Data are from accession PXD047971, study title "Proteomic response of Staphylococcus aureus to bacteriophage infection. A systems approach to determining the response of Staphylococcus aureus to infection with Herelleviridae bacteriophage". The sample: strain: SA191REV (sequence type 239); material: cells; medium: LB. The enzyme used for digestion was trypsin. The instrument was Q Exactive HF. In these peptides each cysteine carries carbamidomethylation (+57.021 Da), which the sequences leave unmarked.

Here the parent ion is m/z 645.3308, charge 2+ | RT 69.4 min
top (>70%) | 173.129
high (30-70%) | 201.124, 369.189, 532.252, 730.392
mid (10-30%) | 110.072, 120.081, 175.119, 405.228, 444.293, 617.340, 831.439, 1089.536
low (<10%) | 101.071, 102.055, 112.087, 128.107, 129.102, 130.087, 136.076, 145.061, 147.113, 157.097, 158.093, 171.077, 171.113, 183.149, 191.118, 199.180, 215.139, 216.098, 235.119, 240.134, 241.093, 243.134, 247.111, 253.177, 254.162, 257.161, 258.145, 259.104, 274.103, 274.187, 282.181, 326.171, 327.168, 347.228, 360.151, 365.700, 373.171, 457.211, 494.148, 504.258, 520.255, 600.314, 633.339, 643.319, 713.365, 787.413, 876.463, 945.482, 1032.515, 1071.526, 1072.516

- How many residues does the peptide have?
  Residues: 12.

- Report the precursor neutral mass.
  The calculation (m/z − 1.00728) × 2 returns 1288.647 Da.

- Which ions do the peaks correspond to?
  Imm-R-NH3 (112.087), int(GS) (145.061), y1-NH3 (158.093), int(LG) (171.113), a2 (173.129), y1 (175.119), b2 (201.124), int(NT) (216.098), b3-H2O (240.134), int(GSN-H2O) (241.093), y2-NH3 (257.161), b3 (258.145), int(GSN) (259.104), y2 (274.187), int(PIN[Deamidated]) (326.171), b4-H2O (327.168), int(GSNT) (360.151), y6++ (365.700), y3 (405.228), int(PIN[Deamidated]M) (457.211), y4 (520.255), y5 (633.339), y6-NH3 (713.365), y6 (730.392), y7 (831.439), y8 (945.482), y9 (1032.515), y10-H2O (1071.526), y10-NH3 (1072.516), y10 (1089.536)

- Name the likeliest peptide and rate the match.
  SLGSNTPIN[Deamidated]MVR, 99%

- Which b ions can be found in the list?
  b2 and b3.

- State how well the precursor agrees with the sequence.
  The error is +1.9 ppm relative to the theoretical m/z of 645.3295.

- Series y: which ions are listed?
  y1, y2, y3, y4, y5, y6, y7, y8, y9 and y10.